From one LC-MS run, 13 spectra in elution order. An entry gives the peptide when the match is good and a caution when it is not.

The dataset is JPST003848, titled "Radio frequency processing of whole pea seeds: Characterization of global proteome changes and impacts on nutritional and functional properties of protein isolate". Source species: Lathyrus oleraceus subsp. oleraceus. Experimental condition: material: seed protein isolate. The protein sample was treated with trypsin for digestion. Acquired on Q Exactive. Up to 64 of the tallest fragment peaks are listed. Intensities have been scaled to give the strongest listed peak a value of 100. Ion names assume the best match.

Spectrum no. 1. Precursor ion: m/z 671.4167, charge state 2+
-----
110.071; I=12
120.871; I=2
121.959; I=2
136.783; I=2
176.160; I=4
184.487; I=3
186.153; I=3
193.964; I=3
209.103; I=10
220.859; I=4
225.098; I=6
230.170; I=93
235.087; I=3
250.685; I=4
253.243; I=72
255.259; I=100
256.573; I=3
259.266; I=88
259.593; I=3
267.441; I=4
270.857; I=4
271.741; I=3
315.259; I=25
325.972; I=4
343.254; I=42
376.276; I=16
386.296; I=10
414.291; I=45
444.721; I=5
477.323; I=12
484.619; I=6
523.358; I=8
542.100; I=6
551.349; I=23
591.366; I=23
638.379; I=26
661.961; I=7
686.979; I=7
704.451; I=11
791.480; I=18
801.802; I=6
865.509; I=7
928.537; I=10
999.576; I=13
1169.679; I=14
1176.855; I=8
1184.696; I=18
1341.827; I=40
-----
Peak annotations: 376.276 is y1, 477.323 is y2, 591.366 is y3, 704.451 is y4, 791.480 is y5, 928.537 is y6, 999.576 is y7, 343.254 is b1, 414.291 is b2, 551.349 is b3, 638.379 is b4, 865.509 is b6, 315.259 is a1, 386.296 is a2, 523.358 is a3, 1341.827 is parent, 110.071 is imm. H, 230.170 is whole tag
Candidate: [TMT6plex]-LAHSLNTK[TMT6plex]
Confidence: 0.99

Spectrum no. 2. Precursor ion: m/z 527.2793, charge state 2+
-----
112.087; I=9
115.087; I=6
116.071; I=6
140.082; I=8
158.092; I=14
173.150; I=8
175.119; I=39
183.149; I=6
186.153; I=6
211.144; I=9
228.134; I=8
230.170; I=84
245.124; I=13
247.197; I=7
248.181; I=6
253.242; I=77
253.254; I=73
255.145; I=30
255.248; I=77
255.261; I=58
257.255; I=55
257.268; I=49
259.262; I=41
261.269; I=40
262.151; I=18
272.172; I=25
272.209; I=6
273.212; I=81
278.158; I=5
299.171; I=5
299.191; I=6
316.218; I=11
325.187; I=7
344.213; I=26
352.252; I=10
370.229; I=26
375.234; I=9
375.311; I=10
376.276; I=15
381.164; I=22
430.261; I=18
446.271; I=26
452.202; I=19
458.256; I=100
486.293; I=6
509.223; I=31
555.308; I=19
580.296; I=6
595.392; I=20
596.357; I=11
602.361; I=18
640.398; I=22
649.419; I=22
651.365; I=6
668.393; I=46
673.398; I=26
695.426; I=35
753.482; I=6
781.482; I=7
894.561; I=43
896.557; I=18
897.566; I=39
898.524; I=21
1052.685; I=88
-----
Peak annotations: 175.119 is y1, 262.151 is y2, 375.234 is y3, 446.271 is y4, 602.361 is y6, 673.398 is y7, 381.164 is b1, 452.202 is b2, 509.223 is b3, 158.092 is y1-NH3, 245.124 is y2-NH3, 112.087 is imm. R-NH3, 230.170 is whole tag
Candidate: [+229.1629]-C[+47.9847]AGVALSR
Confidence: 0.40

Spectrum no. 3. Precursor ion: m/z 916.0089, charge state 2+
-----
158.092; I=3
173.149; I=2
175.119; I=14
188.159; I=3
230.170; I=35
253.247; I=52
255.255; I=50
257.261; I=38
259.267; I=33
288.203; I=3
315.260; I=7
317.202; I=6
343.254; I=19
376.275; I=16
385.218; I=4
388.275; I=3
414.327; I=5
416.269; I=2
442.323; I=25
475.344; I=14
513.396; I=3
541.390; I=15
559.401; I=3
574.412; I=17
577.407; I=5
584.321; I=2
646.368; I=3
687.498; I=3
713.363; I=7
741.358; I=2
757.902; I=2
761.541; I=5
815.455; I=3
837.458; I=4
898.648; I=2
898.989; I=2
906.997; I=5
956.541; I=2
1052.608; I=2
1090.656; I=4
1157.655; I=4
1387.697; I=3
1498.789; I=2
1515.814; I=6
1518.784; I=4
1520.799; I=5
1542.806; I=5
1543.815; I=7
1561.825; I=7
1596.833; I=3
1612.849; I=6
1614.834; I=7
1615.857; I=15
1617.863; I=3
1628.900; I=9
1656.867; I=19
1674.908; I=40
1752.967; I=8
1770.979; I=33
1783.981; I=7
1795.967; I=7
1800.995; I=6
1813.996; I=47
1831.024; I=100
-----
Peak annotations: 175.119 is y1, 288.203 is y2, 646.368 is y5, 1090.656 is y7, 757.902 is y11²⁺, 317.202 is b1, 416.269 is b2, 741.358 is b5, 1543.815 is b10, 158.092 is y1-NH3, 385.218 is y3-NH3, 584.321 is b7-H2O²⁺, 388.275 is a2, 713.363 is a5, 1515.814 is a10, 906.997 is parent-H2O²⁺, 230.170 is whole tag
Candidate: [TMT6plex]-SVSSESK[TMT6plex]PFNLR and a sodium ion in place of a proton (+21.982 Da), position not fixed by the fragments
Confidence: 0.40

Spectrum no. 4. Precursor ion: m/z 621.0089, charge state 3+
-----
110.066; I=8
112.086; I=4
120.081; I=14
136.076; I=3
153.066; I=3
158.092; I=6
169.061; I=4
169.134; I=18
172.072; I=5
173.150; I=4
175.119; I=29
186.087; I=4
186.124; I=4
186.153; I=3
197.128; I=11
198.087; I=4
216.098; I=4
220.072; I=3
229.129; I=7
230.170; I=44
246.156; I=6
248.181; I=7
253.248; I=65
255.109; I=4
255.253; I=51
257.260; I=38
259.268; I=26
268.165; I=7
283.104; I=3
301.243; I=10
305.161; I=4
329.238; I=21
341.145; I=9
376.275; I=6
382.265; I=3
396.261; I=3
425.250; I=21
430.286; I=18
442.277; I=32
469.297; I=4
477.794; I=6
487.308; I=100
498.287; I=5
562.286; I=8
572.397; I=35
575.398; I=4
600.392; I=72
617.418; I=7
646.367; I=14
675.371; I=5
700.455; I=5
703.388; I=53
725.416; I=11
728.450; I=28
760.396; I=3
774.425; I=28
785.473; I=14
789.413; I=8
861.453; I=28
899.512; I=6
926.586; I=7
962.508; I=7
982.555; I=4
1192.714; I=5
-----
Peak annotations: 175.119 is y1, 246.156 is y2, 442.277 is y4, 646.367 is y6, 703.388 is y7, 774.425 is y8, 861.453 is y9, 962.508 is y10, 329.238 is b1, 430.286 is b2, 487.308 is b3, 600.392 is b4, 728.450 is b5, 785.473 is b6, 899.512 is b7, 158.092 is y1-NH3, 229.129 is y2-NH3, 425.250 is y4-NH3, 469.297 is b3-H2O, 982.555 is b8-H2O, 301.243 is a1, 572.397 is a4, 700.455 is a5, 169.134 is internal-PV-CO, 172.072 is internal-GN, 186.087 is internal-QG, 197.128 is internal-PV, 198.087 is internal-NT-H2O, 216.098 is internal-NT, 268.165 is internal-PVA, 112.086 is imm. R-NH3, 120.081 is imm. F, 230.170 is whole tag
Candidate: [TMT6plex]-VTGIQGNTSAGGFPVAR
Confidence: 0.99

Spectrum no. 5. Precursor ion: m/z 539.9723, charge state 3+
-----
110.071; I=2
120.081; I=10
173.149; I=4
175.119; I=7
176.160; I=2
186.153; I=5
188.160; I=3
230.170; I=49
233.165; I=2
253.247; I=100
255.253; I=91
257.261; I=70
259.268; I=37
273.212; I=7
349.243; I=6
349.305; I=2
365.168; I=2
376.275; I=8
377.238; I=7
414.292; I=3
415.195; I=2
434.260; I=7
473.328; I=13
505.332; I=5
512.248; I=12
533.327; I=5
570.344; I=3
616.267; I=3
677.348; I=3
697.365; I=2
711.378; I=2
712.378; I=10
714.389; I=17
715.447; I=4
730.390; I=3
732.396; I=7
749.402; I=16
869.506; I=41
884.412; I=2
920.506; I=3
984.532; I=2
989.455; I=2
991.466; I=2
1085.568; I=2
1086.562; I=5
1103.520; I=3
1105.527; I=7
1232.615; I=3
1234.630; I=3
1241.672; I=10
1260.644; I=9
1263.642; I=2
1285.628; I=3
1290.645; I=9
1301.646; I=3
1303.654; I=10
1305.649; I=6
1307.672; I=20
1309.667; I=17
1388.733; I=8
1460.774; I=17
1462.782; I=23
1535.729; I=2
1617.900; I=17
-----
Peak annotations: no assignments
Candidate: no peptide assigned

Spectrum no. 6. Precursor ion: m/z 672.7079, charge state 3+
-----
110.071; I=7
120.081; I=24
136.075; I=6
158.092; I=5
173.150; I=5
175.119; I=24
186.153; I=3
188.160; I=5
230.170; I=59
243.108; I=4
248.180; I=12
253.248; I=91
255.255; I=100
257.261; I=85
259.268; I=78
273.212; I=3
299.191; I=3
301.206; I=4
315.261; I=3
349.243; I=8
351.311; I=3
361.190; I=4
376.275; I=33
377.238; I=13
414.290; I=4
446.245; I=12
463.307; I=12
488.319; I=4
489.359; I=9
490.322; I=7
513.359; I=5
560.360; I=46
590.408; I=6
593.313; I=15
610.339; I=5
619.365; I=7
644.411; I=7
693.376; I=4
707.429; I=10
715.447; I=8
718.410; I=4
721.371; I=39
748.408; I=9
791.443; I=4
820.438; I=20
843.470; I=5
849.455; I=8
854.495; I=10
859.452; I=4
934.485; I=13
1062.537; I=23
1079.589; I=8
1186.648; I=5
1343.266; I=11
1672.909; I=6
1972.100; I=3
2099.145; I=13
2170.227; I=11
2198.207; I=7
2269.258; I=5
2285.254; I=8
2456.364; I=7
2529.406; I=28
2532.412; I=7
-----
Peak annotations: 376.275 is y1, 463.307 is y2, 560.360 is y3, 707.429 is y4, 854.495 is y5, 446.245 is b2, 593.313 is b3, 721.371 is b4, 820.438 is b5, 934.485 is b6, 1062.537 is b7, 693.376 is a4, 120.081 is imm. F, 230.170 is whole tag
Candidate: [TMT6plex]-SEFQVNQVFFPSK[TMT6plex] at M+1
Confidence: 0.99

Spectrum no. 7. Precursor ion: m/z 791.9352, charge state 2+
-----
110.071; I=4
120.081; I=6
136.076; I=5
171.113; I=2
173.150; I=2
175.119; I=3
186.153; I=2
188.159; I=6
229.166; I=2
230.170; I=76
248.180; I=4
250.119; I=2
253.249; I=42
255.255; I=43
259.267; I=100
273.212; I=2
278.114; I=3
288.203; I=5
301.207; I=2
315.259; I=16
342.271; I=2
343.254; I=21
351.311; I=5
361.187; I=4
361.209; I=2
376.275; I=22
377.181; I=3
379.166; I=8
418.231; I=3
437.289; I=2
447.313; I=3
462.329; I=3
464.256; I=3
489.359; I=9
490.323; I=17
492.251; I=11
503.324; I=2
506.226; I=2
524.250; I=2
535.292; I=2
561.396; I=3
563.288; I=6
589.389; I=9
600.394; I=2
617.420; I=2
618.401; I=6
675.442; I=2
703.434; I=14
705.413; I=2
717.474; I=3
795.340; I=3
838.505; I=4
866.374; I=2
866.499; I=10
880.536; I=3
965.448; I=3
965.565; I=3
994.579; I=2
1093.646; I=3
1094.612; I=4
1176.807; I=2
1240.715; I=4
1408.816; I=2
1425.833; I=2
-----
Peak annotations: 376.275 is y1, 447.313 is y2, 617.420 is y4, 361.209 is b1, 418.231 is b2, 795.340 is b5, 866.374 is b6, 965.448 is b7, 600.394 is y4-NH3, 503.324 is a3, 230.170 is whole tag
Candidate: [+229.1629]-MGIC[+45.9877]DAVAVAK[+229.1629] at M+1
Confidence: 0.80

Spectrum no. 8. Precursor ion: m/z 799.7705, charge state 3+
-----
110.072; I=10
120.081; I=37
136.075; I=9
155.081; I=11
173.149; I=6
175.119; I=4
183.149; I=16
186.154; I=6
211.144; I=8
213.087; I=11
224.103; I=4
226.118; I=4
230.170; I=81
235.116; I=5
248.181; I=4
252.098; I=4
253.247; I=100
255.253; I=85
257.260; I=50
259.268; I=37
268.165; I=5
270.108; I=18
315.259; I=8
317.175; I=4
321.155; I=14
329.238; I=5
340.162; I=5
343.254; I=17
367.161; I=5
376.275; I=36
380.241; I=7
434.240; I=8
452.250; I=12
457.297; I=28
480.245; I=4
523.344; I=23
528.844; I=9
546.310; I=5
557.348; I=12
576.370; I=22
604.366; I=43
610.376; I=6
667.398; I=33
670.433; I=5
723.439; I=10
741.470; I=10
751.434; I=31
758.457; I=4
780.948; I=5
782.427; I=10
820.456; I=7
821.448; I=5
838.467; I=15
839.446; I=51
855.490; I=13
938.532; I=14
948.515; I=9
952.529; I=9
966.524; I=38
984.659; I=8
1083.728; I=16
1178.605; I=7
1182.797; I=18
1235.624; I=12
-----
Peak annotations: 376.275 is y1, 523.344 is y2, 610.376 is y3, 667.398 is y4, 782.427 is y5, 839.446 is y6, 952.529 is y7, 343.254 is b1, 457.297 is b2, 604.366 is b3, 751.434 is b4, 838.467 is b5, 966.524 is b6, 1178.605 is b8, 1235.624 is b9, 820.456 is b5-H2O, 948.515 is b6-H2O, 315.259 is a1, 576.370 is a3, 723.439 is a4, 938.532 is a6, 268.165 is internal-GPL, 270.108 is internal-PDG, 367.161 is internal-PDGP, 480.245 is internal-PDGPL, 120.081 is imm. F, 230.170 is whole tag
Candidate: [TMT6plex]-LNFFSQPDGPLIGN[Deamidated]GSFK[TMT6plex]
Confidence: 0.99

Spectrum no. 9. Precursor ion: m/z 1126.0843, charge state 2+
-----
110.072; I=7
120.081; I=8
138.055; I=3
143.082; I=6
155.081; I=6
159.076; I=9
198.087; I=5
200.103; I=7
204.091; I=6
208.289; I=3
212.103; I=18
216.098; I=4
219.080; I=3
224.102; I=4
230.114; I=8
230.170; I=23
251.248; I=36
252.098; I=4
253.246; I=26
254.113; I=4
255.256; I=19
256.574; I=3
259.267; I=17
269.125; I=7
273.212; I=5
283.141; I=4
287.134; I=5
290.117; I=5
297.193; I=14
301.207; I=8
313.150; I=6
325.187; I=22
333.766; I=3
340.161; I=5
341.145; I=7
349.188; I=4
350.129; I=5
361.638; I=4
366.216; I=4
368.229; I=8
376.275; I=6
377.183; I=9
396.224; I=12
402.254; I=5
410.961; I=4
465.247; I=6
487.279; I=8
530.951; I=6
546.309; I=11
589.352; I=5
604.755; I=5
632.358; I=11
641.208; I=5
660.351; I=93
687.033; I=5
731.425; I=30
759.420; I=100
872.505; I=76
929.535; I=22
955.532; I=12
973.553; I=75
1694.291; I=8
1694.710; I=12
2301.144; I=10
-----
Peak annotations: 301.207 is b1, 402.254 is b2, 546.309 is b4, 660.351 is b5, 759.420 is b6, 872.505 is b7, 973.553 is b8, 955.532 is b8-H2O, 273.212 is a1, 632.358 is a5, 731.425 is a6, 143.082 is internal-AA, 155.081 is internal-PG, 159.076 is internal-TG, 198.087 is internal-QS-H2O, 200.103 is internal-AQ, 212.103 is internal-PGG, 216.098 is internal-QS, 219.080 is internal-SM, 230.114 is internal-SAA, 269.125 is internal-AQS-H2O, 287.134 is internal-AQS, 290.117 is internal-ASM, 313.150 is internal-TPGG, 325.187 is internal-PGGL, 396.224 is internal-PGGLA, 120.081 is imm. F, 230.170 is whole tag
Candidate: [TMT6plex]-ATGSNVITPGGLASMAQSAAAF
Confidence: 0.90

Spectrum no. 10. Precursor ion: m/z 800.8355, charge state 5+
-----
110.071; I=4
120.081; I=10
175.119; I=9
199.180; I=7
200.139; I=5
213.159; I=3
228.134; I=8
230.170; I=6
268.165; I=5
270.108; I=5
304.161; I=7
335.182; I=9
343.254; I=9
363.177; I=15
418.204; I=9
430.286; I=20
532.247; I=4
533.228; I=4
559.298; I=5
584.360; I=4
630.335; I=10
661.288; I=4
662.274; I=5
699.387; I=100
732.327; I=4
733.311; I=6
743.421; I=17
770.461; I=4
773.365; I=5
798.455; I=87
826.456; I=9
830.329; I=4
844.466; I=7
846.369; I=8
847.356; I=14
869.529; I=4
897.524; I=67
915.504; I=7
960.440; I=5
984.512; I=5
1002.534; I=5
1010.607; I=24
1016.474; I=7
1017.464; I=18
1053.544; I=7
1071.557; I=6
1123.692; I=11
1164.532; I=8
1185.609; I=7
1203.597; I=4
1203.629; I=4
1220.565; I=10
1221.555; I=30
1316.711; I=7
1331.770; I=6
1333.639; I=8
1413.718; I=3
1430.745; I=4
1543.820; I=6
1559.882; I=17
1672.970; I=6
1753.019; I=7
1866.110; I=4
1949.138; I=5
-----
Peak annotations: 175.119 is y1, 304.161 is y2, 418.204 is y3, 533.228 is y4, 662.274 is y5, 733.311 is y6, 847.356 is y7, 960.440 is y8, 1017.464 is y9, 1164.532 is y10, 1221.555 is y11, 343.254 is b1, 430.286 is b2, 584.360 is b4, 699.387 is b5, 798.455 is b6, 897.524 is b7, 1010.607 is b8, 1123.692 is b9, 1753.019 is b16, 1866.110 is b17, 830.329 is y7-NH3, 1949.138 is b18-H2O, 770.461 is a6, 869.529 is a7, 200.139 is internal-NL-CO, 213.159 is internal-VI, 228.134 is internal-NL, 268.165 is internal-PVA, 270.108 is internal-PGD, 363.177 is internal-PAGH, 559.298 is internal-PAGHPV, 110.071 is imm. H, 120.081 is imm. F, 230.170 is whole tag
Candidate: [TMT6plex]-LSPGDVVIIPAGHPVAITASSNLNLLGFGINAEN[Deamidated]NER
Confidence: 0.70
Next best: [TMT6plex]-LSPGDVVIIPAGHPVAITASSNLNLLGFGIN[Deamidated]AENNER (prob. 0.15); [TMT6plex]-LSPGDVVIIPAGHPVAITASSNLNLLGFGINAENN[Deamidated]ER (prob. 0.10)
The peaks do not settle the modification site.

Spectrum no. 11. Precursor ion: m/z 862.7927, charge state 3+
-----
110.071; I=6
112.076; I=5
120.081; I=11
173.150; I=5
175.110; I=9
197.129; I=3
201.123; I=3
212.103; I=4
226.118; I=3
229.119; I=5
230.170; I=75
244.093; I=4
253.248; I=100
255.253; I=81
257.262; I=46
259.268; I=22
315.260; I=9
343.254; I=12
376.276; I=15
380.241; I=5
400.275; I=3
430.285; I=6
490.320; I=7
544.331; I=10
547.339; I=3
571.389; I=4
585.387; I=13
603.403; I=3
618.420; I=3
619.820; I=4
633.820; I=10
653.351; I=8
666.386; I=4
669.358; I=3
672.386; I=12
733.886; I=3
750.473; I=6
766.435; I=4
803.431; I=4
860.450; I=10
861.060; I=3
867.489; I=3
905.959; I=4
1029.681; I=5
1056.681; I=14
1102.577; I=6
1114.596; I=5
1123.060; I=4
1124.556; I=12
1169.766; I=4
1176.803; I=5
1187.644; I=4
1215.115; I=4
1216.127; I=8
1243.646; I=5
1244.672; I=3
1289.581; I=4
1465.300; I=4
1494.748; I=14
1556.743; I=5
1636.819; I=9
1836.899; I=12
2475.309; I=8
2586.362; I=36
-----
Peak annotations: 376.276 is y1, 490.320 is y2, 603.403 is y3, 750.473 is y4, 1243.646 is y9, 343.254 is b1, 430.285 is b2, 544.331 is b3, 672.386 is b4, 803.431 is b5, 860.450 is b6, 1102.577 is b8, 1494.748 is b12, 1636.819 is b14, 1836.899 is b16, 733.886 is y12-H2O²⁺, 315.260 is a1, 2586.362 is parent, 120.081 is imm. F, 230.170 is whole tag
Candidate: [TMT6plex]-LSNQMGLEAAVEAAAEFLNK[TMT6plex] plus a sodium ion in place of a proton (+21.982 Da), site not determined
Confidence: 0.90

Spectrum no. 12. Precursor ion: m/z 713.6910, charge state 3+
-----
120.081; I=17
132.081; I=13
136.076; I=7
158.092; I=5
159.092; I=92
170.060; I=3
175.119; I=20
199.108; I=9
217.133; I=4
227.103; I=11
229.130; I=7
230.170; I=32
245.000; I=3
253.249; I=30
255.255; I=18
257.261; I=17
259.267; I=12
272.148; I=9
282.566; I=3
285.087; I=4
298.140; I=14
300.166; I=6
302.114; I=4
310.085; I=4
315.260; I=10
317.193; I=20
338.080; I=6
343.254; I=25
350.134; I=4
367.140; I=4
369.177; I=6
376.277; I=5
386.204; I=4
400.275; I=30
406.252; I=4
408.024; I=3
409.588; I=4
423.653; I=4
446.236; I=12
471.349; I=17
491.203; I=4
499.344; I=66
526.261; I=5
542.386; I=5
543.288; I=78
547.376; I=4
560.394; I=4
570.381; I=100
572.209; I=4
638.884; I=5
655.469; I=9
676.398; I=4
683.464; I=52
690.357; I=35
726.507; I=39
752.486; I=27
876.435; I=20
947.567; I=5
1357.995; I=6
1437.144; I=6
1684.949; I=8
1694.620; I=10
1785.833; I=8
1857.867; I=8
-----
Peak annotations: 175.119 is y1, 317.193 is y3, 446.236 is y4, 543.288 is y5, 272.148 is y5²⁺, 690.357 is y6, 876.435 is y7, 343.254 is b1, 400.275 is b2, 499.344 is b3, 570.381 is b4, 683.464 is b5, 158.092 is y1-NH3, 229.130 is y2-NH3, 300.166 is y3-NH3, 526.261 is y5-NH3, 315.260 is a1, 471.349 is a3, 542.386 is a4, 655.469 is a5, 199.108 is internal-PE-CO, 227.103 is internal-PE, 298.140 is internal-PEA, 302.114 is internal-WD, 369.177 is internal-PEAA, 120.081 is imm. F, 159.092 is imm. W, 230.170 is whole tag
Candidate: [+229.1629]-IGVAIC[+45.9877]WDQWFPEAAR at M+2
Confidence: 0.90

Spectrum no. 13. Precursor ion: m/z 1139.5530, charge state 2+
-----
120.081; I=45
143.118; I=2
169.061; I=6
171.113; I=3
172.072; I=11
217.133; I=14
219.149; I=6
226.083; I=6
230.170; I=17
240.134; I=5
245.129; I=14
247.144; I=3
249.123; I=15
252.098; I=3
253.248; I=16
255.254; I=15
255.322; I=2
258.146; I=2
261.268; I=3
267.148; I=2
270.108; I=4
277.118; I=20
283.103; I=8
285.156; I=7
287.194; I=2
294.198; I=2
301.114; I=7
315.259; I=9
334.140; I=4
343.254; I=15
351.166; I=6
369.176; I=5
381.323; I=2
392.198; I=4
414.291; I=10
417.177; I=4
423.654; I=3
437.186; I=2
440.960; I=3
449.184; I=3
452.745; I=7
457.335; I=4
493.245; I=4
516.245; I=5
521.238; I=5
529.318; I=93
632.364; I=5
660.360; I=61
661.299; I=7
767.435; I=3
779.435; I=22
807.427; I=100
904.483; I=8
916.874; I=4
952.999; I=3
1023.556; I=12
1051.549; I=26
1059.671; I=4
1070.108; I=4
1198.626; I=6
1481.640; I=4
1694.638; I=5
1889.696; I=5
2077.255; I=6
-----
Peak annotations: 343.254 is b1, 414.291 is b2, 529.318 is b3, 660.360 is b4, 807.427 is b5, 904.483 is b6, 1051.549 is b7, 1198.626 is b8, 315.259 is a1, 632.364 is a4, 779.435 is a5, 1023.556 is a7, 143.118 is internal-GI-CO, 171.113 is internal-GI, 172.072 is internal-NG, 217.133 is internal-FP-CO, 219.149 is internal-VF-CO, 240.134 is internal-GTV-H2O, 245.129 is internal-FP, 247.144 is internal-VF, 249.123 is internal-FE-CO, 258.146 is internal-GTV, 277.118 is internal-FE, 283.103 is internal-ENG-H2O, 285.156 is internal-NGI, 301.114 is internal-ENG, 334.140 is internal-FEG, 392.198 is internal-FPF, 521.238 is internal-PFFE, 120.081 is imm. F, 230.170 is whole tag
Candidate: [TMT6plex]-IADMFPFFEGTVFENGID
Confidence: 0.85